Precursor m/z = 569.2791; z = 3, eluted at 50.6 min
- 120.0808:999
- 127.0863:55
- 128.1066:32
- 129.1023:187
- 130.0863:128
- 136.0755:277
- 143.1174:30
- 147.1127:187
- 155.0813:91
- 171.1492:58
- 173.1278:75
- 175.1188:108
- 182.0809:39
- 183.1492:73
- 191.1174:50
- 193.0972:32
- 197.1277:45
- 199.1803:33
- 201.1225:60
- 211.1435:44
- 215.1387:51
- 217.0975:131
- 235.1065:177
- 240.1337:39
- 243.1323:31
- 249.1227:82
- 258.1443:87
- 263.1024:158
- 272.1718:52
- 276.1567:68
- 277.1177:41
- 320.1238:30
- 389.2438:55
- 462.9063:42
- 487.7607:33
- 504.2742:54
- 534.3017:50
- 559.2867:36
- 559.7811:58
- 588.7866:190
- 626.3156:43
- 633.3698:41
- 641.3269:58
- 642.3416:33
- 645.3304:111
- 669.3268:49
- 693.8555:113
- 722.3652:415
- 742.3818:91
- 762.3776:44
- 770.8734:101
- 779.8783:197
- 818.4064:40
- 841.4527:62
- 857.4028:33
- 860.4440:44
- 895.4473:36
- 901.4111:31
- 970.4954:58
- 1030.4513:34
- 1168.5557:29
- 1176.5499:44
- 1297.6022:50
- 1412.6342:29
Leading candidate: FDGPISDRPMSNLEK (prob. 99%)
Mods: none
Molecular formula: C73H116N20O25S
Calculated mass: 1704.8141 Da
Mass error: +0.8 ppm
Explained intensity: 64%
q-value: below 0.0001
Precursor neutral mass: 1704.815 Da
Residues whose order the peaks leave open: S6-D7, P9-L13
What each peak is: [(147.1127, "y1"), (276.1567, "y2"), (818.4064, "y7"), (487.7607, "y8(2+)"), (588.7866, "y10(2+)"), (645.3304, "y11(2+)"), (693.8555, "y12(2+)"), (462.9063, "y12(3+)"), (722.3652, "y13(2+)"), (779.8783, "y14(2+)"), (263.1024, "b2"), (320.1238, "b3"), (129.1023, "y1-H2O"), (130.0863, "y1-NH3"), (258.1443, "y2-H2O"), (770.8734, "y14-H2O(2+)"), (235.1065, "a2"), (127.0863, "int GP-CO"), (155.0813, "int GP"), (173.1278, "int IS-CO"), (183.1492, "int PI-CO"), (201.1225, "int IS"), (211.1435, "int PI"), (215.1387, "int LE-CO"), (243.1323, "int LE"), (120.0808, "immonium F")]
Likely interfering peptide: VVHAKGAGAFGYFEVTHDITR (4+), giving y1 175.1188, y4 504.2742, y6 742.3818, y7 841.4527, y8 970.4954

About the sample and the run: The biological material was derived from Mus musculus. The sample: strain: C57BL/6; material: jejunum enterocytes. Proteolysis: trypsin. Dissociation method: HCD.